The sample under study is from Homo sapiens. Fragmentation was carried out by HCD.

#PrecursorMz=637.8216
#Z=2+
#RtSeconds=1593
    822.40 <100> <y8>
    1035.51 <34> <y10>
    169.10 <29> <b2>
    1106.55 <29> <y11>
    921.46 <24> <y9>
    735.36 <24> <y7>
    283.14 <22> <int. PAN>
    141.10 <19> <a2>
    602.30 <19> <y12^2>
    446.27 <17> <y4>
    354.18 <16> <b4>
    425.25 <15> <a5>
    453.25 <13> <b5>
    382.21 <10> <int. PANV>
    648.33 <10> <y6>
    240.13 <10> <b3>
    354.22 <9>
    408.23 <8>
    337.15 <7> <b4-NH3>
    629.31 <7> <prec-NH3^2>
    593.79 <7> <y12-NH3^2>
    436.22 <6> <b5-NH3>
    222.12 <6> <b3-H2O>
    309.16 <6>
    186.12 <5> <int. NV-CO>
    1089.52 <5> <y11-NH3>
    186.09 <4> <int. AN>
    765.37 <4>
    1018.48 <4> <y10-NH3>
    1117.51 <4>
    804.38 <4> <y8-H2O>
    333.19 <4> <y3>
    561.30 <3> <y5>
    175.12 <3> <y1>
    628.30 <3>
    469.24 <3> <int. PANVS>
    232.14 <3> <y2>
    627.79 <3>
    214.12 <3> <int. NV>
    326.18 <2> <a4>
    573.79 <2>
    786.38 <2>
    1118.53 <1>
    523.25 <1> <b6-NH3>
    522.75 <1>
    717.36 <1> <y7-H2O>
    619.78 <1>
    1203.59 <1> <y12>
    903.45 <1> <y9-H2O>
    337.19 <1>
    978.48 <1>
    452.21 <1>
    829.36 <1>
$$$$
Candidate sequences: {"APANVSSSDLTGR": 0.99}
Modifications: none | Precursor mass error: +1.9 ppm | Explained intensity: 91% | Source protein: Casein kinase I isoform epsilon (CSNK1E, P49674) | Protein positions: 384-396 | Observed mass: 1273.629 Da